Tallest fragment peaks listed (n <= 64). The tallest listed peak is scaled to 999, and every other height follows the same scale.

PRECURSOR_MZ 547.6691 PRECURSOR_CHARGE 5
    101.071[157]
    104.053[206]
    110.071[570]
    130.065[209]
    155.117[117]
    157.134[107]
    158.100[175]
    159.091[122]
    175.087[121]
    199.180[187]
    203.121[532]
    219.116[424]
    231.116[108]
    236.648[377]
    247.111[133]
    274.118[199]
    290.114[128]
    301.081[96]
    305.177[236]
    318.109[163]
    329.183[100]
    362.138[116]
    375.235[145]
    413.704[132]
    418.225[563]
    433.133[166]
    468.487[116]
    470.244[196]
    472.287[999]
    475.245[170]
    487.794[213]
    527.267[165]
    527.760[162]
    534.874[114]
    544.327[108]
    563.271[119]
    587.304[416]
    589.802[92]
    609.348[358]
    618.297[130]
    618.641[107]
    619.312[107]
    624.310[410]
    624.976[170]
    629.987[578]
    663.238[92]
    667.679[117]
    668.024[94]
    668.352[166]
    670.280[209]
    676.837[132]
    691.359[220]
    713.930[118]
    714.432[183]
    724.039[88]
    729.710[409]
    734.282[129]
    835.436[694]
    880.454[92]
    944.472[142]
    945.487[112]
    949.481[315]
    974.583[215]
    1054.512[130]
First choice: M[Oxidation]VDWDAIQAFRDHALNPEHPVTR [firm, 99%]
Modified residues: oxidation on M1
Chemical formula: C120H180N36O36S
Calculated monoisotopic mass: 2733.3082 Da
Explained intensity: 57%
Bond coverage: 12 of 22
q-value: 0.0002
From protein: Pyruvate:ferredoxin oxidoreductase (nifJ, A0A4P9C5U9)
Organism: Eubacterium maltosivorans
Precursor neutral mass: 2733.309 Da
Residues the ladder does not order: M1-V2, A9-L15, P17-E18, V21-R23
Explained peaks: 375.235 y3, 472.287 y4, 236.648 y4²⁺, 609.348 y5, 305.177 y5²⁺, 835.436 y7, 418.225 y7²⁺, 949.481 y8, 475.245 y8²⁺, 880.454 y15²⁺, 587.304 y15³⁺, 944.472 y16²⁺, 629.987 y16³⁺, 667.679 y17³⁺, 691.359 y18³⁺, 729.710 y19³⁺, 247.111 b2, 362.138 b3, 663.238 b5, 734.282 b6, 670.280 b6-CH4SO, 219.116 a2, 101.071 Imm-Q, 104.053 Imm-M, 110.071 Imm-H, 159.091 Imm-W

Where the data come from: The sample was obtained from Eubacterium maltosivorans. Recorded for this sample: material: cells; medium: basal medium with 2.5 g/L peptone and 2.5 g/L yeast extract; time: late exponential phase. Proteolysis: trypsin. Mass spectrometer: Orbitrap Exploris 480. Fragmentation method: HCD.